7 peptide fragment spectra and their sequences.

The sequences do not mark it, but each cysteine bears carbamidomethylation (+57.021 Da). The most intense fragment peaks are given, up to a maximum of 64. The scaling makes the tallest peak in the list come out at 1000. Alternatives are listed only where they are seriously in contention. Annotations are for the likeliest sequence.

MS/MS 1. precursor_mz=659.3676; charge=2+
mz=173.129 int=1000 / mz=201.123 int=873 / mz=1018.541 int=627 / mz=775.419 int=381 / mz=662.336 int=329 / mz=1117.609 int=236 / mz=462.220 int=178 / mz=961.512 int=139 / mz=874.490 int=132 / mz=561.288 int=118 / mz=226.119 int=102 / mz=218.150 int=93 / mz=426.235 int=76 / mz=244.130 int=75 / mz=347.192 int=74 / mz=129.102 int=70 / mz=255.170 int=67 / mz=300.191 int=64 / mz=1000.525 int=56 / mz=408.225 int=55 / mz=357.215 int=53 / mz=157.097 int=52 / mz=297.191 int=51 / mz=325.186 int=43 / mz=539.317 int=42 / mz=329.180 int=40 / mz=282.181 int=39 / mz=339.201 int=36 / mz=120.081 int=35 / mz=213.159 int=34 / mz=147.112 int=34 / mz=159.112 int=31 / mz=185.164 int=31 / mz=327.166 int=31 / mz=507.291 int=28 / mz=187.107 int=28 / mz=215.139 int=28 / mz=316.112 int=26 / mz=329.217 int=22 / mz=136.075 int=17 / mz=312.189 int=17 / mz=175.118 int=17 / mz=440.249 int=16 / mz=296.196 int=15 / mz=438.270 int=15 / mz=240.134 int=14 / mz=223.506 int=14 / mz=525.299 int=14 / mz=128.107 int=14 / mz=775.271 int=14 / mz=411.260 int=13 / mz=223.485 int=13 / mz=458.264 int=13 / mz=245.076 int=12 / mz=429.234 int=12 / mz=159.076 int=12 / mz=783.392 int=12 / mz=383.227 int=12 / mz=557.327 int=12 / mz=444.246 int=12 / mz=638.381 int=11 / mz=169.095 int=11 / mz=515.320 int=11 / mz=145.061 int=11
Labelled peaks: 147.11 y_1 +K, 218.15 y_2 +A, 347.19 y_3 +E, 462.22 y_4 +D, 561.29 y_5 +V, 662.34 y_6 +T, 775.42 y_7 +L, 874.49 y_8 +V, 961.51 y_9 +S, 1018.54 y_10 +G, 1117.61 y_11 +V, 201.12 b_2 +SL, 300.19 b_3 +V, 357.22 b_4 +G, 444.25 b_5 +S, 129.10 y_1-H2O, 329.18 y_3-H2O, 429.23 y_8-NH3^2, 1000.53 y_10-H2O, 282.18 b_3-H2O, 339.20 b_4-H2O, 426.24 b_5-H2O, 525.30 b_6-H2O, 638.38 b_7-H2O, 173.13 a_2, 329.22 a_4, 145.06 GS internal, 157.10 VG internal, 159.11 SV-CO internal, 169.10 SV-H2O internal, 185.16 LV-CO internal, 187.11 SV internal, 213.16 LV internal, 215.14 LT internal, 226.12 VGS-H2O internal, 244.13 VGS internal, 245.08 DE internal, 316.11 DEA internal
Candidate: SLVGSVLTVDEAK, 0.99

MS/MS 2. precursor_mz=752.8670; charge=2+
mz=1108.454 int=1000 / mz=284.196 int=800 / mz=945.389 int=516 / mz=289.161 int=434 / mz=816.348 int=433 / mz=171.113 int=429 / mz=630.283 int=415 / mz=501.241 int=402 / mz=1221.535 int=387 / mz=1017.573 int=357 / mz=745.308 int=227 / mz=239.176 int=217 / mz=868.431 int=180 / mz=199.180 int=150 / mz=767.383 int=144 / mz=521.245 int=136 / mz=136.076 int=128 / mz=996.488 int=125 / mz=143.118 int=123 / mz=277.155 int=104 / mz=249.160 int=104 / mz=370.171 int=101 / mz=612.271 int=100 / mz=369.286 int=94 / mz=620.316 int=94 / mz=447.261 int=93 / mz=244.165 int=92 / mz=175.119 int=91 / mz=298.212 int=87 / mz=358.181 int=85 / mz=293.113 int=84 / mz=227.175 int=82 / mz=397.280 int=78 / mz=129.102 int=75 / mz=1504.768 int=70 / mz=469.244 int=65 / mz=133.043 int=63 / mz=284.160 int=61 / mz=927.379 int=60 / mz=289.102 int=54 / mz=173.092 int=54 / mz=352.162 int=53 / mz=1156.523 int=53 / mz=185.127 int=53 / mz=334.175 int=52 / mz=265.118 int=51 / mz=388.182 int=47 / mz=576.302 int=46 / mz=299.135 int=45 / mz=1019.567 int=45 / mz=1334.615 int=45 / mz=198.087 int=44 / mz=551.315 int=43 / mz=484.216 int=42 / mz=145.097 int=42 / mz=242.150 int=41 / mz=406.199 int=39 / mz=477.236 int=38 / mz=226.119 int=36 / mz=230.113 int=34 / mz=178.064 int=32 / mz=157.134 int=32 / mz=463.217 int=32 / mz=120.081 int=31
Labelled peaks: 175.12 y_1 +R, 289.16 y_3 +GG, 501.24 y_5 +PD, 630.28 y_6 +E, 745.31 y_7 +D, 816.35 y_8 +A, 945.39 y_9 +E, 1108.45 y_10 +Y, 1221.54 y_11 +I, 1334.62 y_12 +I, 171.11 b_2 +VA, 284.20 b_3 +I, 397.28 b_4 +I, 484.22 y_5-NH3, 612.27 y_6-H2O, 927.38 y_9-H2O, 143.12 a_2, 369.29 a_4, 157.13 AI-CO internal, 185.13 AI internal, 199.18 II-CO internal, 227.18 II internal, 249.16 IY-CO internal, 265.12 YE-CO internal, 277.16 IY internal, 293.11 YE internal, 298.21 AII internal, 406.20 IYE internal, 477.24 IYEA internal, 136.08 imm Y
Candidate: VAIIYEADEPDGGR, 0.99

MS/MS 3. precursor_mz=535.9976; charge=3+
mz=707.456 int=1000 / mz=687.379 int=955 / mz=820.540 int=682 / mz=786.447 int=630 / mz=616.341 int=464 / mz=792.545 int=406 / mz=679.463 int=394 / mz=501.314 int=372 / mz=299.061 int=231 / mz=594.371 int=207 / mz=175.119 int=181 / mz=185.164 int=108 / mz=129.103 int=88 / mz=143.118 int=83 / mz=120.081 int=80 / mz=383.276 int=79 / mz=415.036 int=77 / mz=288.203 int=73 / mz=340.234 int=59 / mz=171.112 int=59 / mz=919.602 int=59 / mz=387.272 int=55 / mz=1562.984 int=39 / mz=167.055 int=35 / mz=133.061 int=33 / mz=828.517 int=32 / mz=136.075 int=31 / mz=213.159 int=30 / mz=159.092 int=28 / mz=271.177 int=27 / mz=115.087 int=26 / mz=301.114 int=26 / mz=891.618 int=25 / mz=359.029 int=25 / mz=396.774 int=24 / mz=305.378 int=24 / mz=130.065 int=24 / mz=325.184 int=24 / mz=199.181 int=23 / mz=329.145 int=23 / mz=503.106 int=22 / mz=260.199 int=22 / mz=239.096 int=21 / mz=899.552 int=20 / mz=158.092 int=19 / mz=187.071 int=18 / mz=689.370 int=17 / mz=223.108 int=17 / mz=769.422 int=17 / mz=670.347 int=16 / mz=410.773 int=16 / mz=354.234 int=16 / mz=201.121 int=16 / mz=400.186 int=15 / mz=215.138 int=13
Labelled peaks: 175.12 y_1 +R, 288.20 y_2 +L, 387.27 y_3 +V, 501.31 y_4 +N, 616.34 y_5 +D, 687.38 y_6 +A, 786.45 y_7 +V, 383.28 b_3 +LLR, 594.37 b_6 +PGG, 707.46 b_7 +L, 354.23 b_7^2, 820.54 b_8 +I, 410.77 b_8^2, 919.60 b_9 +V, 158.09 y_1-NH3, 271.18 y_2-NH3, 670.35 y_6-NH3, 769.42 y_7-NH3, 199.18 a_2, 679.46 a_7, 792.55 a_8, 891.62 a_9, 143.12 GL-CO internal, 171.11 GL internal, 185.16 IV-CO internal, 187.07 AD internal, 213.16 IV internal, 301.11 ADN internal, 329.15 DNV internal
Candidate: LLRPGGLIVADNVLR, 0.99

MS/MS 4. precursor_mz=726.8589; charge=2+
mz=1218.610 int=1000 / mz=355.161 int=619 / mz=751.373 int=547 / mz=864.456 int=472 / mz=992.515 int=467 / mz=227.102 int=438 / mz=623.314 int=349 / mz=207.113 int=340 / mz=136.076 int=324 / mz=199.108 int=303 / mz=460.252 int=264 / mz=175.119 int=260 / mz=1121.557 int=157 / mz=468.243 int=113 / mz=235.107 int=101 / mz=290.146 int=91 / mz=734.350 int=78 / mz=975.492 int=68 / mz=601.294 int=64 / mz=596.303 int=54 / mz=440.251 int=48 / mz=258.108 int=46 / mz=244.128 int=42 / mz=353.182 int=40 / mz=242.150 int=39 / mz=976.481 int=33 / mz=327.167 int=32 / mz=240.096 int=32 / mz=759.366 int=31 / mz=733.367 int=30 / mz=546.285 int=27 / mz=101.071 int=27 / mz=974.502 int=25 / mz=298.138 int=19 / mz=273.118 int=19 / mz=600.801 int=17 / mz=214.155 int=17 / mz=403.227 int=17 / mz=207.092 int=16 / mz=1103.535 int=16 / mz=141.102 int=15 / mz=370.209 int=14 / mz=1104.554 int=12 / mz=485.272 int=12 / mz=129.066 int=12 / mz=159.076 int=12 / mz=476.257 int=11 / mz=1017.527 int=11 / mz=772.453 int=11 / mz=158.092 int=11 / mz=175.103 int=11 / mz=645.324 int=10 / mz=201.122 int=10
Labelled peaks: 175.12 y_1 +R, 290.15 y_2 +D, 403.23 y_3 +I, 460.25 y_4 +G, 623.31 y_5 +Y, 751.37 y_6 +Q, 864.46 y_7 +I, 992.52 y_8 +Q, 1121.56 y_9 +E, 1218.61 y_10 +P, 645.32 y_11^2 +A, 235.11 b_2 +YA, 158.09 y_1-NH3, 273.12 y_2-NH3, 733.37 y_6-H2O, 734.35 y_6-NH3, 974.50 y_8-H2O, 975.49 y_8-NH3, 600.80 y_10-H2O^2, 601.29 y_10-NH3^2, 207.11 a_2, 199.11 PE-CO internal, 214.16 QI-CO internal, 227.10 PE internal, 240.10 EQ-H2O internal, 242.15 QI internal, 258.11 EQ internal, 298.14 APE internal, 355.16 PEQ internal, 370.21 QIQ internal, 468.24 PEQI internal, 596.30 PEQIQ internal, 759.37 PEQIQY internal, 101.07 imm Q, 136.08 imm Y
Candidate: YAPEQIQYGIDR, 0.99

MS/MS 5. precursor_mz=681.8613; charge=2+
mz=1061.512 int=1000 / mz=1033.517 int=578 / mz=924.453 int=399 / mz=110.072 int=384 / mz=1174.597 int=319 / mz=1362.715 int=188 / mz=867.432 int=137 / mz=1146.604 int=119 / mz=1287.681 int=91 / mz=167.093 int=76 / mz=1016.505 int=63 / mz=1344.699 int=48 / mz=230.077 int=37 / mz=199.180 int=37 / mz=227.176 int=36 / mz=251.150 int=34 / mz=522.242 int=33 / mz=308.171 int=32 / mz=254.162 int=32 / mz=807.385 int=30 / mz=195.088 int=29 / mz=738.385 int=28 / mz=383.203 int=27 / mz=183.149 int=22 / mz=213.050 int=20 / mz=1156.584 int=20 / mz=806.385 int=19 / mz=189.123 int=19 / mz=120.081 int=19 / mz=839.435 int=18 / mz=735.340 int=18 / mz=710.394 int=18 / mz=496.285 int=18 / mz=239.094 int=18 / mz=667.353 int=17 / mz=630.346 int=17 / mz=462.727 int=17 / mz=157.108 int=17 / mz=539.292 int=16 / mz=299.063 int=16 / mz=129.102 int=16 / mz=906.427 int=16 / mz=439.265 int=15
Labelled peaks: 189.12 y_2 +LG, 439.27 y_4 +HL, 496.29 y_5 +G, 254.16 b_2 +RP, 383.20 b_3 +E, 539.29 b_5 +GV, 667.35 b_6 +Q, 738.39 b_7 +A, 867.43 b_8 +E, 924.45 b_9 +G, 462.73 b_9^2, 1061.51 b_10 +H, 1174.60 b_11 +L, 1287.68 b_12 +L, 1156.58 b_11-H2O, 710.39 a_7, 839.44 a_8, 1033.52 a_10, 1146.60 a_11, 1362.72 prec, 167.09 GH-CO internal, 195.09 GH internal, 199.18 LL-CO internal, 227.18 LL internal, 251.15 HL internal, 308.17 GHL internal, 110.07 imm H
Candidate: RPEGVQAEGHLLG, 0.99

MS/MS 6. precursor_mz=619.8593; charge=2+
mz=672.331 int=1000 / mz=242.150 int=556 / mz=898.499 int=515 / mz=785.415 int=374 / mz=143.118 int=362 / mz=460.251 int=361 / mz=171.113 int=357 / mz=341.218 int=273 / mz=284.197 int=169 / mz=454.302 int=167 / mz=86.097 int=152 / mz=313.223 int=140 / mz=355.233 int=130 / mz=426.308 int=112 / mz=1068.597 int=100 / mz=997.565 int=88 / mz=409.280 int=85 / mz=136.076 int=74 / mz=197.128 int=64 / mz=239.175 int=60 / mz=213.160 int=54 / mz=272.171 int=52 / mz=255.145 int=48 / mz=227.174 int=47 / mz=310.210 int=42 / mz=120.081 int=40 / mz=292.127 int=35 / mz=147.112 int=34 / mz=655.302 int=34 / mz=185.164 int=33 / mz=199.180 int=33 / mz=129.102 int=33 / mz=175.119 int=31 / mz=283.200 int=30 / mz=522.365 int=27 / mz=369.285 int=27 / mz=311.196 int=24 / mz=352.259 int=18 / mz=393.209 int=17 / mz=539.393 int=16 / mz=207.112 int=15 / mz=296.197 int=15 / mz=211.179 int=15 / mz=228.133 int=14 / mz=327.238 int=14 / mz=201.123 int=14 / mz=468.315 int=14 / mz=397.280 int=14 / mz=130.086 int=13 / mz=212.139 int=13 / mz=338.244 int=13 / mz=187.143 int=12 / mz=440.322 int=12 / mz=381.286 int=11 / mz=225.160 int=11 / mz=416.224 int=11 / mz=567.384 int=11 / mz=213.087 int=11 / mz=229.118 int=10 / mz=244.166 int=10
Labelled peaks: 175.12 y_1 +R, 272.17 y_2 +P, 460.25 y_4 +TS, 672.33 y_6 +PD, 785.42 y_7 +L, 393.21 y_7^2, 898.50 y_8 +L, 997.57 y_9 +V, 1068.60 y_10 +A, 171.11 b_2 +GI, 242.15 b_3 +A, 341.22 b_4 +V, 454.30 b_5 +L, 567.38 b_6 +L, 255.15 y_2-NH3, 655.30 y_6-NH3, 143.12 a_2, 313.22 a_4, 426.31 a_5, 539.39 a_6, 185.16 VL-CO internal, 199.18 LL-CO internal, 213.09 PD internal, 213.16 VL internal, 227.17 LL internal, 284.20 IAV internal, 397.28 IAVL internal, 86.10 imm L/I
Candidate: GIAVLLPDTSPR, 0.99

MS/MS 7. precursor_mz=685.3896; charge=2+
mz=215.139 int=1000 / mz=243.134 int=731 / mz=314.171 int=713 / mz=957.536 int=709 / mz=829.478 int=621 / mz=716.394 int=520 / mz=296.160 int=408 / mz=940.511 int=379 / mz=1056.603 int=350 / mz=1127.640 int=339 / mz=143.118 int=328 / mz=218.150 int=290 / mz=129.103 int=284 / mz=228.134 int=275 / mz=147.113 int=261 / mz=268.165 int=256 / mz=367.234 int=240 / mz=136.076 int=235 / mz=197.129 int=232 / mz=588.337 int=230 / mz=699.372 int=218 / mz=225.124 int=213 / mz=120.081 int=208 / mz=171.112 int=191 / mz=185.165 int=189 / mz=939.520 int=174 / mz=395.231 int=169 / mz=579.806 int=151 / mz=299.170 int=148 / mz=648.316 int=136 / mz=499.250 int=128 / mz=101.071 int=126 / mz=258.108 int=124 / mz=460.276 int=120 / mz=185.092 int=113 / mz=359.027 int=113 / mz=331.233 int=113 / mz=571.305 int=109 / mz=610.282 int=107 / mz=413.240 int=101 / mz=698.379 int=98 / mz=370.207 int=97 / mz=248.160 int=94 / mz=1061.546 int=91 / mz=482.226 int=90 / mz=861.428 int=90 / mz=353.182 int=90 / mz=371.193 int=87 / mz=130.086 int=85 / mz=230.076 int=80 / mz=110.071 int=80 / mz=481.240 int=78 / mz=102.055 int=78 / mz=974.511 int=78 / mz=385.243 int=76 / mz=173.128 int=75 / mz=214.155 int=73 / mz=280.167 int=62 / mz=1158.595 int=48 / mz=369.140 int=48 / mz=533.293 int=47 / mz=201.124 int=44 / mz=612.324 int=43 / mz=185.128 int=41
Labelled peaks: 147.11 y_1 +K, 218.15 y_2 +A, 331.23 y_3 +I, 460.28 y_4 +E, 588.34 y_5 +Q, 716.39 y_6 +Q, 829.48 y_7 +I, 957.54 y_8 +Q, 1056.60 y_9 +V, 1127.64 y_10 +A, 243.13 b_2 +EL, 314.17 b_3 +A, 413.24 b_4 +V, 129.10 y_1-H2O, 130.09 y_1-NH3, 201.12 y_2-NH3, 571.31 y_5-NH3, 698.38 y_6-H2O, 699.37 y_6-NH3, 939.52 y_8-H2O, 940.51 y_8-NH3, 225.12 b_2-H2O, 296.16 b_3-H2O, 395.23 b_4-H2O, 102.06 a_1, 215.14 a_2, 385.24 a_4, 143.12 AV-CO internal, 171.11 AV internal, 185.13 LA internal, 228.13 VQ internal, 258.11 QE internal, 299.17 AVQ internal, 353.18 QEI-H2O internal, 370.21 QIQ internal, 371.19 QEI internal, 499.25 IQQE internal, 101.07 imm Q
Candidate: ELAVQIQQEIAK, 0.99

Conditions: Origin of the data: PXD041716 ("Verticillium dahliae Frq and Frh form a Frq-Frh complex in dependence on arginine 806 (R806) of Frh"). Taxonomy: Verticillium dahliae JR2. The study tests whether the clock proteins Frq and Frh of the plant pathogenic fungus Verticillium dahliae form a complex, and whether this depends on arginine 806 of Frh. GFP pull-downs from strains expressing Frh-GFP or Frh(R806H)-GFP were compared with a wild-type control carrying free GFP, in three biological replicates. Digestion was done with trypsin. The instrument in this experiment was Q Exactive HF. Fragments with a clear isotope pattern were recalculated as singly charged ions.